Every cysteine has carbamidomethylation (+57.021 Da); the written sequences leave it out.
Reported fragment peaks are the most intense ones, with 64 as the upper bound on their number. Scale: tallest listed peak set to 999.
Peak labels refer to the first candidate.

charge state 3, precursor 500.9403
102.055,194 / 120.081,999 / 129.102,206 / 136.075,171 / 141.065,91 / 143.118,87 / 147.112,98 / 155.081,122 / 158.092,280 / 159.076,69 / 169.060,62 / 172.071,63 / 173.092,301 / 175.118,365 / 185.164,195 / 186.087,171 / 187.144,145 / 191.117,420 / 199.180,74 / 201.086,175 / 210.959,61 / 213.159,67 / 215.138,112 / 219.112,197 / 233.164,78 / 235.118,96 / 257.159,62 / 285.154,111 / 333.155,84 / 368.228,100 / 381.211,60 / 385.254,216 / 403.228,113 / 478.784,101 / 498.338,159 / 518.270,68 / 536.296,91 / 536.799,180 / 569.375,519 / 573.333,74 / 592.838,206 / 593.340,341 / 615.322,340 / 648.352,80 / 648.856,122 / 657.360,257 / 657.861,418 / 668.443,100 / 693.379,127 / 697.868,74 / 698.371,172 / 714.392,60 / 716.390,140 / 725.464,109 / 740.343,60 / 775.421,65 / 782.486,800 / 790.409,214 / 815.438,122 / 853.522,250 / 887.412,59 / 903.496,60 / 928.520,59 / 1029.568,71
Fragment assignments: y1 +K = 147.112, y3 +FS = 381.211, y4 +H = 518.270, y5 +P = 615.322, y6 +V = 714.392, y7 +T = 815.438, y8 +L = 928.520, y9 +T = 1029.568, b2 +AE = 201.086, y1-H2O = 129.102, a2 = 173.092, imm E = 102.055, imm F = 120.081
Rank 1: AEGTITLTVPHFSK
Probability correct: 0.99
Modified residues: none
Molecular formula: C68H109N17O21
Theoretical neutral mass: 1499.7984 Da
Mass error: +0.5 ppm
Explained intensity: 25%
Backbone bonds with an ion: 9 of 13
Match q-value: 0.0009
Residues whose order the peaks leave open: A1-E2, G3-I5, F12-S13
Apparently also in the isolation window: FAGGVAIPLR, charge 2, m/z 500.80; its peaks: y1 = 175.118, b2 = 219.112, b4 = 333.155, y3 = 385.254, y4 = 498.338, y5 = 569.375, y6 = 668.443, y7 = 725.464, y8 = 782.486, y9 = 853.522

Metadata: The biological source of the sample is Actinia fragacea. Digest: trypsin. The instrument in this experiment was Q Exactive HF.